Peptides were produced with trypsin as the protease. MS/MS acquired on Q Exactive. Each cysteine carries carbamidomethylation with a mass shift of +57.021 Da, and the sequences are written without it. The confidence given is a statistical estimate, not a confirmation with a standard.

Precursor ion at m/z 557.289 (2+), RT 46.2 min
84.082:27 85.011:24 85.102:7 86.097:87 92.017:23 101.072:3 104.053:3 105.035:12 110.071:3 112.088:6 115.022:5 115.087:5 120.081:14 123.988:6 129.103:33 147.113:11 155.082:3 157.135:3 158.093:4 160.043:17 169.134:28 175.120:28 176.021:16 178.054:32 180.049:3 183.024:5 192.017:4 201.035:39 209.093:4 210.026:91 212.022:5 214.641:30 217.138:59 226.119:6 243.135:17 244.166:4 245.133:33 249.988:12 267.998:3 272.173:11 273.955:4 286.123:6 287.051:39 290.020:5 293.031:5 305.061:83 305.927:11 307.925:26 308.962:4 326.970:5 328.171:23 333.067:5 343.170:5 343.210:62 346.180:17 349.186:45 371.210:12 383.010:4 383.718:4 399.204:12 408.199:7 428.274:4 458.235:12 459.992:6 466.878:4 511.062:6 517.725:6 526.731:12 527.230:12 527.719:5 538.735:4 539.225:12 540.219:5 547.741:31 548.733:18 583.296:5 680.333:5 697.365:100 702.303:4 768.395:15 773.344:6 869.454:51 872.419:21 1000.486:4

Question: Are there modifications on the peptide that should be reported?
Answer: No, nothing to report.

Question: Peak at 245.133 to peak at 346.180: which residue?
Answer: The spacing of 101.047 matches threonine (T), whose residue mass is 101.048.

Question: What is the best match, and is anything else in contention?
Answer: IMTAPAADPAR (near certain, 99%)

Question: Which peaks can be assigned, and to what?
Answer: imm. L/I at 86.097; imm. M at 104.053; imm. R-NH3 at 112.088; y1-NH3+ at 158.093; y1+ at 175.120; a2+ at 217.138; b2+ at 245.133; b3-H2O+ at 328.171; y3+ at 343.210; b3+ at 346.180; y7++ at 349.186; b4-H2O+ at 399.204; y4+ at 458.235; y7-NH3+ at 680.333; y7+ at 697.365; y8+ at 768.395; y9+ at 869.454; y10+ at 1000.486

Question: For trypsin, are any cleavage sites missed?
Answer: There are none.

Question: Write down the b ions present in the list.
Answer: b2 and b3.